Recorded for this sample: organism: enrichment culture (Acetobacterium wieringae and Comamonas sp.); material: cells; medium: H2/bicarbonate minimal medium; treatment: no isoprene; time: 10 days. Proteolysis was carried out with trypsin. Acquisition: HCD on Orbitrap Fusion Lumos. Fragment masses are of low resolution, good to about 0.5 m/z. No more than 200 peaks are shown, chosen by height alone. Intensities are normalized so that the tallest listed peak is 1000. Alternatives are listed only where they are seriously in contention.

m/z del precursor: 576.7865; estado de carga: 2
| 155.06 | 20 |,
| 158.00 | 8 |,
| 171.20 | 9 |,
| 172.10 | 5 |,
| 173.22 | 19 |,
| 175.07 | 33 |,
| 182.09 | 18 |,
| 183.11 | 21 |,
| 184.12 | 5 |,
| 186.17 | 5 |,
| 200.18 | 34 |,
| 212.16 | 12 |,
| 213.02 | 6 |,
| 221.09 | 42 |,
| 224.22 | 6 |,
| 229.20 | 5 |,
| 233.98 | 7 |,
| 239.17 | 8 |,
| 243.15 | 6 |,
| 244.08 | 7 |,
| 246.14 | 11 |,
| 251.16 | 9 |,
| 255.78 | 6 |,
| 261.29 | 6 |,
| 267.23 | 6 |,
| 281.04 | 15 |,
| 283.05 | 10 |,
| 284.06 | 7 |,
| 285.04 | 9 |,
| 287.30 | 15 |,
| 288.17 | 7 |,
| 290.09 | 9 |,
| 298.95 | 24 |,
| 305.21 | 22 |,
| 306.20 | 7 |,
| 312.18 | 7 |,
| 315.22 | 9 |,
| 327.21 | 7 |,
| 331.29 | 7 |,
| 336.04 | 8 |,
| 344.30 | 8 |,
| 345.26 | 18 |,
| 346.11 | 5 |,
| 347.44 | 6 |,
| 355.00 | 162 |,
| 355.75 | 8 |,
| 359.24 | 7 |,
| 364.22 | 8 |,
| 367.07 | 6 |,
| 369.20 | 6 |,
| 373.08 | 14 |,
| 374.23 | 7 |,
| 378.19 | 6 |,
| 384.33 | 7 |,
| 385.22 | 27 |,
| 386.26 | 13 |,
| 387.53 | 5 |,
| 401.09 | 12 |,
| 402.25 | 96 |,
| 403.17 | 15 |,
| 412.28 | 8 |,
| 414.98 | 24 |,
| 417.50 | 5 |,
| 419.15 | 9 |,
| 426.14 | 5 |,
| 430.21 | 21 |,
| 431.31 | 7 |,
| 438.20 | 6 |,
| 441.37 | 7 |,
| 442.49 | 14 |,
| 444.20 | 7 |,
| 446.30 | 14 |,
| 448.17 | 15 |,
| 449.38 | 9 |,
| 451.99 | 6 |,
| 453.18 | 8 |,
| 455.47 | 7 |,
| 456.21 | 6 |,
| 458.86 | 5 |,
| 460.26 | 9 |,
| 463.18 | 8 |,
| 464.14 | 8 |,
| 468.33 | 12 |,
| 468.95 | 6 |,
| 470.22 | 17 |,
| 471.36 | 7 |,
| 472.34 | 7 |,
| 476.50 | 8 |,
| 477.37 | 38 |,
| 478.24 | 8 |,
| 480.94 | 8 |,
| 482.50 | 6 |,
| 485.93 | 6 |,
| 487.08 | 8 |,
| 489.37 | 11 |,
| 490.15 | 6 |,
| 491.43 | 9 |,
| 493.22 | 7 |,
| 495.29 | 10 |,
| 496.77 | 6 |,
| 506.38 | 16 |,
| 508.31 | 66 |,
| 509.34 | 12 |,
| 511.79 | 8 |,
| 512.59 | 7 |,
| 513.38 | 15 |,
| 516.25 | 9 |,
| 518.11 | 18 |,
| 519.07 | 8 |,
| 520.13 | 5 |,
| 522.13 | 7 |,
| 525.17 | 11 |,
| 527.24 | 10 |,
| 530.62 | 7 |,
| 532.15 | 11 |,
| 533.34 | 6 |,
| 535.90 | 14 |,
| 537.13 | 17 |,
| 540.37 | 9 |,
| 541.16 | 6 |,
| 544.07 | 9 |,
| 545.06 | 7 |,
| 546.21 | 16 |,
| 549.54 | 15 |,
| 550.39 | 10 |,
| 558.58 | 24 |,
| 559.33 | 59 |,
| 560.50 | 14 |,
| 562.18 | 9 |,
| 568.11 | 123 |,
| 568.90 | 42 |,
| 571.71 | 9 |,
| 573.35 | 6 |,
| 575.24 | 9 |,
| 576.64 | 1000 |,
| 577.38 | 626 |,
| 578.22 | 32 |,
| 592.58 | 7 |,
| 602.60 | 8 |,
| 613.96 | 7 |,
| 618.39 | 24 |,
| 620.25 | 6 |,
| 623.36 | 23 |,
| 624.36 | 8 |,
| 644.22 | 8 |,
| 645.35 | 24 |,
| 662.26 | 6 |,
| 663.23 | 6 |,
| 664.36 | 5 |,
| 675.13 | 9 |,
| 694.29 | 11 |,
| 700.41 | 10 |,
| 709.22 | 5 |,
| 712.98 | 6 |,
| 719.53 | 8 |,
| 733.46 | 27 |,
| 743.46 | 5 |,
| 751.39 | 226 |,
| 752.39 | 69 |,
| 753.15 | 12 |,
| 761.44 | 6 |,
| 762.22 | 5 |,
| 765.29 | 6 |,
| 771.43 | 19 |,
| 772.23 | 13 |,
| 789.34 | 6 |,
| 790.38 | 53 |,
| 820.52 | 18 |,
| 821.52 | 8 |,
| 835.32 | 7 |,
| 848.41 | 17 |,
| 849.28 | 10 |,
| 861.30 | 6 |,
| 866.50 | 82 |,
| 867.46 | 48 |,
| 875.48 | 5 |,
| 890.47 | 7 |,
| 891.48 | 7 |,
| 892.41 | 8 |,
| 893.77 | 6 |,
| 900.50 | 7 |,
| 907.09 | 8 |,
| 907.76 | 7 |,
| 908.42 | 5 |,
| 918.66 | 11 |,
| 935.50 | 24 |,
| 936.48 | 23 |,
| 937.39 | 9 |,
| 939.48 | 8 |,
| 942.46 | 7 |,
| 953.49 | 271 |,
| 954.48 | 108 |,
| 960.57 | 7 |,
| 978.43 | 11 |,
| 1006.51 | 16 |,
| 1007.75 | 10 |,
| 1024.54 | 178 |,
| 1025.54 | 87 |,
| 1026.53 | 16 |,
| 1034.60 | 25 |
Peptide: KASN(deam)GADYVAR
Conf.: confident, 99%
Alternative assignments: none
Modifications: deamidation on N4
Calculated mass: 1151.5571 Da
Share of listed intensity explained: 33%
Cleavages seen: 8 of 10
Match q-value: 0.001
Neutral mass: 1151.558 Da
Order taken from the database: G5-A6, V9-A10
Explained peaks: 175.07 -> y1, 183.11 -> b2-NH3, 200.18 -> b2, 287.30 -> b3, 345.26 -> y3, 385.22 -> b4-NH3, 402.25 -> b4, 403.17 -> b4 isotope, 477.37 -> y9^2, 508.31 -> y4, 509.34 -> y4 isotope, 568.11 -> prec-H2O^2, 623.36 -> y5, 624.36 -> y5 isotope, 645.35 -> b7, 733.46 -> y7-H2O, 751.39 -> y7, 752.39 -> y7 isotope, 790.38 -> b8-H2O, 866.50 -> y8, 867.46 -> y8 isotope, 890.47 -> b9-NH3, 935.50 -> y9-H2O, 953.49 -> y9, 954.48 -> y9 isotope, 1006.51 -> y10-H2O, 1024.54 -> y10, 1025.54 -> y10 isotope